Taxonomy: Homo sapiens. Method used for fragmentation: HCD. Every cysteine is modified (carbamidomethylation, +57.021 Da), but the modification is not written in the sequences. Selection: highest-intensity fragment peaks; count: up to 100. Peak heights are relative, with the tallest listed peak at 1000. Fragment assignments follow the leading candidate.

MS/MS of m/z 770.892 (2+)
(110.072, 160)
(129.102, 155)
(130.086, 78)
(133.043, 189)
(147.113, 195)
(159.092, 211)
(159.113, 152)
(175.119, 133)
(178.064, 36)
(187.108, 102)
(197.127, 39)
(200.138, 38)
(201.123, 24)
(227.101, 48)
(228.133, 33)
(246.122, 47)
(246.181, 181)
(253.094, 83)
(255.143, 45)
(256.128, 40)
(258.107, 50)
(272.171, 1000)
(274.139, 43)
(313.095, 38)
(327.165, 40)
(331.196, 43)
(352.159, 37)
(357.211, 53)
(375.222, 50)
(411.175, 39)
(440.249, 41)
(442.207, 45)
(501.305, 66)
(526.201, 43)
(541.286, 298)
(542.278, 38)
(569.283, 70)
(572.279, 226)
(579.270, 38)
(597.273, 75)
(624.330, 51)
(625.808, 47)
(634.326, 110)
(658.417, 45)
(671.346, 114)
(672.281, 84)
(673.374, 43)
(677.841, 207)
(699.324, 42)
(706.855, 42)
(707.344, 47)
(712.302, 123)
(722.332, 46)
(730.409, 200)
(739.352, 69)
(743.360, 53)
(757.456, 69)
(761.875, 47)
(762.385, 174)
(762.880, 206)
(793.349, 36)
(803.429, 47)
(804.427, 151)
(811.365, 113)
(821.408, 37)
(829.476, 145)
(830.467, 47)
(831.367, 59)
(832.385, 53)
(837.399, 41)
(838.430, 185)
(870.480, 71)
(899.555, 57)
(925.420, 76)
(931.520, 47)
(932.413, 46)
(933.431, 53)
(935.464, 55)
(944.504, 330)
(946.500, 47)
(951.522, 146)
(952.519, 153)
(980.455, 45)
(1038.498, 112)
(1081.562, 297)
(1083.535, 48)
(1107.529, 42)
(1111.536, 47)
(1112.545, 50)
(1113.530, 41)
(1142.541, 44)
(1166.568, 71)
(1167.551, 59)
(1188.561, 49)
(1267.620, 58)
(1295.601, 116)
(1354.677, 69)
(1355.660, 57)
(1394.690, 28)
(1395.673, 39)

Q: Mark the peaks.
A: y1 147.113, y2 246.181, y3 375.222, y7 730.409, y8 829.476, y9 944.504, y10 1081.562, y10^2 541.286, y11^2 634.326, y12 1354.677, y12^2 677.841, b2 187.108, b3 274.139, b5 597.273, b6 712.302, b7 811.365, b9 925.420, b10 1038.498, b11 1166.568, b12 1295.601, y1-18 129.102, y1-17 130.086, y3-18 357.211, y11-17^2 625.808, b3-18 256.128, b4-18 442.207, b5-18 579.270, a2 159.113, a5 569.283, p-17^2 762.385, int GGL 228.133, int HD 253.094, int QE 258.107, int HDV 352.159, int SWH 411.175, int SWHD 526.201, immonium H 110.072, immonium W 159.092, p-17^2 13C 762.880

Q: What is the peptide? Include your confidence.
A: SVSWHDVGGLQEVK - 0.99

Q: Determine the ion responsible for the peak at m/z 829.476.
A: That's y8 at m/z 829.476, in other words the last 8 residues (VGGLQEVK), charge 1+.

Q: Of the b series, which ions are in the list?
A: b2, b3, b5, b6, b7, b9, b10, b11 and b12.